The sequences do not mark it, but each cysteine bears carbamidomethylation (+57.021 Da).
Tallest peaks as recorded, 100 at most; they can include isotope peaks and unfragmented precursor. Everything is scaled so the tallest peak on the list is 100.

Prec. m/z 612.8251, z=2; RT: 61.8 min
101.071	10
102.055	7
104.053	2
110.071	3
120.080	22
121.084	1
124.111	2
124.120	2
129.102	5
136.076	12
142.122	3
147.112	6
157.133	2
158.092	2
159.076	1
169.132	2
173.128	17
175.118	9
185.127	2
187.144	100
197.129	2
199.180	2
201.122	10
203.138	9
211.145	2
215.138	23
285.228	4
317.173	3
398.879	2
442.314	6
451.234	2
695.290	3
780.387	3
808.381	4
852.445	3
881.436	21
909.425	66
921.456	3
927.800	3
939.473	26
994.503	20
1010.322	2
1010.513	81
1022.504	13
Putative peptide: TIASGQVTEILA with a sodium ion in place of a proton (+21.982 Da) (unlocalised), 0.40; or something else, 0.60
Observed mass: 1223.636 Da
Annotation: 101.071 [Q immonium]; 159.076 [internal-AS]; 173.128 [internal-VT-CO]; 185.127 [y2-H2O]; 187.144 [a2]; 197.129 [b2-H2O]; 201.122 [internal-VT]; 203.138 [y2]; 215.138 [b2]; 852.445 [y8]; 881.436 [a9]; 909.425 [b9]; 921.456 [y9-H2O]; 939.473 [y9]; 1010.513 [y10]; 1022.504 [b10]

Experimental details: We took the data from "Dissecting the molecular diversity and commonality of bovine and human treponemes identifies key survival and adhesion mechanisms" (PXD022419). Conditions of this sample: material: cell pellet. For digestion, trypsin was used. The spectra were recorded on Q Exactive.